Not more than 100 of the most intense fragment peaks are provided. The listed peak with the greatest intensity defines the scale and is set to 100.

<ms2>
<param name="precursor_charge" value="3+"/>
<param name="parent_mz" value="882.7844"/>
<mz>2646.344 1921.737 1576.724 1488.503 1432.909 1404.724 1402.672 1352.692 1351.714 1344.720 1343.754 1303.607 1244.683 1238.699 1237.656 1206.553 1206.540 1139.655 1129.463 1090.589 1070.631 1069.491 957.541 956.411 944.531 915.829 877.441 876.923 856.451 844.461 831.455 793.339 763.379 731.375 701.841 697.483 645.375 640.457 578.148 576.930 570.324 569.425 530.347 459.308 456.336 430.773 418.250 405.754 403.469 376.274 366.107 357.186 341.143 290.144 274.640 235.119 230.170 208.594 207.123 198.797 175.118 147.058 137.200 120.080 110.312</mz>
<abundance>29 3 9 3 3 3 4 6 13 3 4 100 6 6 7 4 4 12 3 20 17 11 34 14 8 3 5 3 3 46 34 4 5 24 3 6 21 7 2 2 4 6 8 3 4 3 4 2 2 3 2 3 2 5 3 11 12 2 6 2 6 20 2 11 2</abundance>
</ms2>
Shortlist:
* (tmt)-STPTDLILC(pam)VPHLYSC(pam)LEDR (confidence 0.99)
Modifications: a TMT 6/10/11-plex tag on the N-terminus, propionamide on C9 and propionamide on C16
Precursor mass error: -3.1 ppm
Bonds covered: 13 of 19
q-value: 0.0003
Protein's organism: Mus musculus
Assignments:
175.12	y1
290.14	y2
793.34	y6
956.41	y7
1069.49	y8
1206.55	y9
1303.61	y10
1402.67	y11
701.84	y11^2
1576.72	y12
418.25	b2
731.38	b5
844.46	b6
957.54	b7
1070.63	b8
1244.68	b9
1343.75	b10
2646.34	precursor
207.12	internal PH-CO
235.12	internal PH
230.17	cleaved tag

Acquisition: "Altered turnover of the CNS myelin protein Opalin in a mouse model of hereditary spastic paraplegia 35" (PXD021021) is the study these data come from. The sample material stems from Mus musculus. Digestion was done with trypsin. Spectra were acquired on LTQ Orbitrap Velos. Fragments with a clear isotope pattern were recalculated as singly charged ions.